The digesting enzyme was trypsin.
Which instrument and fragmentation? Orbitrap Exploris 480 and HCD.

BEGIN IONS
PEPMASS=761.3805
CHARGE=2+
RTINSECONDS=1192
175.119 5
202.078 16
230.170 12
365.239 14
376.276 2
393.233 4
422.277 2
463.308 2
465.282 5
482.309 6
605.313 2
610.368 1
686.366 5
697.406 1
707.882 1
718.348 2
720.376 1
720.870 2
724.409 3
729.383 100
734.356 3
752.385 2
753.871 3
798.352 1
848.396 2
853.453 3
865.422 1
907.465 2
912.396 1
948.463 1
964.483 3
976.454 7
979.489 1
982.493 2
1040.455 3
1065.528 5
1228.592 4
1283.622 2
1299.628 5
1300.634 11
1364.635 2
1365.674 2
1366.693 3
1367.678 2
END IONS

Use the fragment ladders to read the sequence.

The neutral mass of the precursor (m/z 761.3805, 2+) is 1520.746 Da.

From a start of water plus a proton (19.018), the y ions read from the C-terminal end:
y1 175.119: +156.101 = R
y(n) 482.309: +307.190 = an unresolved gap
y(n) 610.368: +128.059 = Q
y(n) 724.409: +114.041 = N
y(n) 853.453: +129.044 = E
y(n) 982.493: +129.040 = E
Whole peptide (MH+) minus the last y ion: 539.26 = perhaps M(+15.99) + Y, after taking off the terminal +229.16 (order unknown)

b ladder, starting at 1.007 for a proton, read from the N-terminus:
b1 393.233: +392.226 = Y with the terminal +229.16
b(n) 798.352: +405.119 = an unresolved gap
b(n) 912.396: +114.044 = N
b(n) 1040.455: +128.059 = Q

From b 393.233, y 982.493 and the neutral mass: 147.03 = M(+15.99)

From these steps alone: [TMT6plex]-YM[Oxidation]EENQ<307.190>R.

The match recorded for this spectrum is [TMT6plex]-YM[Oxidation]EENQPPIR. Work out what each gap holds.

Gap 307.190 -> PPI (307.190)
Total: 1520.750 Da calculated, 1520.746 Da from the precursor.

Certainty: confident
Assigned peaks:
| m/z | ion |
|---|---|
| 175.119 | y(1) |
| 230.170 | tag ion |
| 365.239 | a(1) |
| 393.233 | b(1) |
| 465.282 | y(4)-NH3 |
| 482.309 | y(4) |
| 605.313 | b(3)-CH4SO |
| 610.368 | y(5) |
| 724.409 | y(6) |
| 729.383 | prec-CH4SO++ |
| 734.356 | b(4)-CH4SO |
| 798.352 | b(4) |
| 848.396 | b(5)-CH4SO |
| 853.453 | y(7) |
| 912.396 | b(5) |
| 964.483 | y(8)-H2O |
| 976.454 | b(6)-CH4SO |
| 982.493 | y(8) |
| 1040.455 | b(6) |
| 1065.528 | y(9)-CH4SO |